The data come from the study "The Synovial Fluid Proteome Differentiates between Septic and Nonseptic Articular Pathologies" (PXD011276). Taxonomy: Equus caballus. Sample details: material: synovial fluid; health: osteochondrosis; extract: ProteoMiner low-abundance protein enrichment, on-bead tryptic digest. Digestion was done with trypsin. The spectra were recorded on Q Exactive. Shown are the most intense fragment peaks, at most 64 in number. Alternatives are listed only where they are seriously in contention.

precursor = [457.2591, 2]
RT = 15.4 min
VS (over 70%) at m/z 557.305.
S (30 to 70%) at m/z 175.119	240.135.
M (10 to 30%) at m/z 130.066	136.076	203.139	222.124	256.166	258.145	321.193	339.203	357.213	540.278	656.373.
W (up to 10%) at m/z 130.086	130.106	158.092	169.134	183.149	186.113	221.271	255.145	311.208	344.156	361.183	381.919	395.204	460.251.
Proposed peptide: EKVPVGER
P(correct): 99%
Mods: none; Calculated monoisotopic mass: 912.5029 Da; Precursor mass error: +0.8 ppm; Share of listed intensity explained: 68%; Source protein: Haptoglobin (LOC100067869, F6XWM5); Location: 214-221; Residues the ladder does not order: E1-K2, G6-E7
Interpreted peaks: 158.092 -> y1-NH3, 175.119 -> y1, 240.135 -> b2-H2O, 258.145 -> b2, 339.203 -> b3-H2O, 344.156 -> y3-NH3, 357.213 -> b3, 361.183 -> y3, 460.251 -> y4, 540.278 -> y5-NH3, 557.305 -> y5, 656.373 -> y6